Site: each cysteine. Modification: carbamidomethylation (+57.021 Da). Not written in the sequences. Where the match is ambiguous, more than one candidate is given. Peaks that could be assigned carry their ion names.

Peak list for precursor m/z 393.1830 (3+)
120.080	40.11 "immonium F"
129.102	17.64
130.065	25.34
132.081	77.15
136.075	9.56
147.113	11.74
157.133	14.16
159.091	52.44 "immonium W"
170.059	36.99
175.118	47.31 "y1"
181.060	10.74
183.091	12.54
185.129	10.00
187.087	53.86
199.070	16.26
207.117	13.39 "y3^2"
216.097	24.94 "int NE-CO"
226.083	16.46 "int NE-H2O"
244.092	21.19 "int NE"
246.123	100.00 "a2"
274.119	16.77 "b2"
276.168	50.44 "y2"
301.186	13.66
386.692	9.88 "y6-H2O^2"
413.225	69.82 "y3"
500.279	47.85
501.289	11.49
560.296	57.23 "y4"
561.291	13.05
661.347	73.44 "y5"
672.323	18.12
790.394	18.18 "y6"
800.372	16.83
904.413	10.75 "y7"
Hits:
  SWNETFHTR (0.99)
Mods: none; Share of listed intensity explained: 60%; Cleavages seen: 7 of 8; Measured neutral mass: 1176.527 Da; Order not shown by the fragments: S1-W2

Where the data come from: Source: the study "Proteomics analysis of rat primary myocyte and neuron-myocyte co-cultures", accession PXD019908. Species: Rattus norvegicus. The study asks how sympathetic neurons affect cardiomyocyte network dynamics and conduction, using neonatal rat cardiomyocyte monocultures and sympathetic stellate neuron–cardiomyocyte co-cultures. Label-free proteomics compared co-cultures with myocyte monocultures. Only the co-culture runs are in this set. Digestion was done with trypsin. What were the spectra measured on? Q Exactive.